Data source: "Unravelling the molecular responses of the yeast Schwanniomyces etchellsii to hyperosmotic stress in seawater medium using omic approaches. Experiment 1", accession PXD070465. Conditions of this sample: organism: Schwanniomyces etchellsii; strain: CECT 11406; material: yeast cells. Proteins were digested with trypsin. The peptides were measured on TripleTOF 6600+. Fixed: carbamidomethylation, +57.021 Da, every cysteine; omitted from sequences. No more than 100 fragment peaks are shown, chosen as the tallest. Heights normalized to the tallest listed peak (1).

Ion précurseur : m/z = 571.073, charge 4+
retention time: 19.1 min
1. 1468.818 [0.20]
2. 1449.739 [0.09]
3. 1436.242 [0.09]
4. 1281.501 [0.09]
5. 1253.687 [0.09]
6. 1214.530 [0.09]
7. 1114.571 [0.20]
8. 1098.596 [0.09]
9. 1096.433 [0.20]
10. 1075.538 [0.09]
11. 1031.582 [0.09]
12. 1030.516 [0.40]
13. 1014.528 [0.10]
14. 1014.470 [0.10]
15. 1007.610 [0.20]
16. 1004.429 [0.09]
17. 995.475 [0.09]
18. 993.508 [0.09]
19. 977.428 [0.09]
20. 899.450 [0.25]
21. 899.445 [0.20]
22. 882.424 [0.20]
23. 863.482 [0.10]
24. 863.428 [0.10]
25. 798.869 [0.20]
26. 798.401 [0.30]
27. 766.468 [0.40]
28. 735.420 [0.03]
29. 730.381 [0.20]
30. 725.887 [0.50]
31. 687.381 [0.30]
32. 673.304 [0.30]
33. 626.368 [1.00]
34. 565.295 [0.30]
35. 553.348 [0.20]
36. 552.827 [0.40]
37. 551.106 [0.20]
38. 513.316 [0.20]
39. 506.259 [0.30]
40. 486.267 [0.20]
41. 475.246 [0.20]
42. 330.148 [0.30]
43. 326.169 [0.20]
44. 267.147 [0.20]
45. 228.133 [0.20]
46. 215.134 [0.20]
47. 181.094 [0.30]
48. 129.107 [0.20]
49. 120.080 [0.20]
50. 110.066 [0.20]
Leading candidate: EIEKSTQTIFPLQNVHIRK, probability 90%
Modified residues: none
Theoretical neutral mass: 2280.2590 Da
Explained intensity: 29%
Identified fragments: 553.348: y4, 766.468: y6, 1007.610: y8, 552.827: y9++, 626.368: y10++, 798.401: b7-H2O, 899.445: b8-H2O, 486.267: int. FPLQ, 120.080: immonium F